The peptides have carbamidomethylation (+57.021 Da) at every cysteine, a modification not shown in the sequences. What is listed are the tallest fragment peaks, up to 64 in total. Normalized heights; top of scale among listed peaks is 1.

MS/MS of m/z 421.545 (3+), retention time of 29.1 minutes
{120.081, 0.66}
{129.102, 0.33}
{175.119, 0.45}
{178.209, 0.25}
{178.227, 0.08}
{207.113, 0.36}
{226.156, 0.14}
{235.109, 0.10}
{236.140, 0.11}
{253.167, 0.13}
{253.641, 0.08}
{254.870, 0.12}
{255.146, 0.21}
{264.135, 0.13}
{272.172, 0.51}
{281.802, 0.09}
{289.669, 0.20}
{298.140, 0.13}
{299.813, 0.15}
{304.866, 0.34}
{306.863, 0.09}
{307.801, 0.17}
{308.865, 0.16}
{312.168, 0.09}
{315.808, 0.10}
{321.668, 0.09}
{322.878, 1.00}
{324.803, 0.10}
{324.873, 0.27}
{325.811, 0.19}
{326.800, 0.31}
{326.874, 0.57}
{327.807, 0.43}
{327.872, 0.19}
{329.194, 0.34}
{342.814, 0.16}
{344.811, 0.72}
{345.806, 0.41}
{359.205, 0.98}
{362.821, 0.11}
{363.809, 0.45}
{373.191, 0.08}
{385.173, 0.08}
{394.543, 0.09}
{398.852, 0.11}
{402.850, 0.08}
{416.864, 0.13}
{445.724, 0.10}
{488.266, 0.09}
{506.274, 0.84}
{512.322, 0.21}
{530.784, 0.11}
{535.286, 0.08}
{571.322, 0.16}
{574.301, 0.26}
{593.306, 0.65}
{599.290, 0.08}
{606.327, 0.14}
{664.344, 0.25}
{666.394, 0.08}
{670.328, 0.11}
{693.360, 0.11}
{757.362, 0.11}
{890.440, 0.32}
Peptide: M[+15.9949]PKPEASFSPR, 99%
Elemental formula: C55H87N15O17S | Theoretical neutral mass: 1261.6125 Da | Share of listed intensity explained: 38% | Cleavages seen: 7 of 10 | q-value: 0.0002 | Neutral mass: 1261.613 Da | Residues whose order the peaks leave open: M1-K3, P4-E5
Marked peaks: 175.119 -> y1+ | 272.172 -> y2+ | 359.205 -> y3+ | 506.274 -> y4+ | 253.641 -> y4++ | 593.306 -> y5+ | 664.344 -> y6+ | 890.440 -> y8+ | 445.724 -> y8++ | 373.191 -> b3+ | 599.290 -> b5+ | 670.328 -> b6+ | 757.362 -> b7+ | 255.146 -> y2-NH3+ | 488.266 -> y4-H2O+ | 535.286 -> b5-CH4SO+ | 606.327 -> b6-CH4SO+ | 693.360 -> b7-CH4SO+ | 298.140 -> int(PEA) | 385.173 -> int(PEAS) | 120.081 -> immonium F

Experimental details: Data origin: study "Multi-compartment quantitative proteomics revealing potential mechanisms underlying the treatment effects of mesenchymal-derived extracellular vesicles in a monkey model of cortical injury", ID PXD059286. Taxonomy: Macaca mulatta. Protease: trypsin. MS instrument: Orbitrap Fusion Lumos | fragmentation: HCD.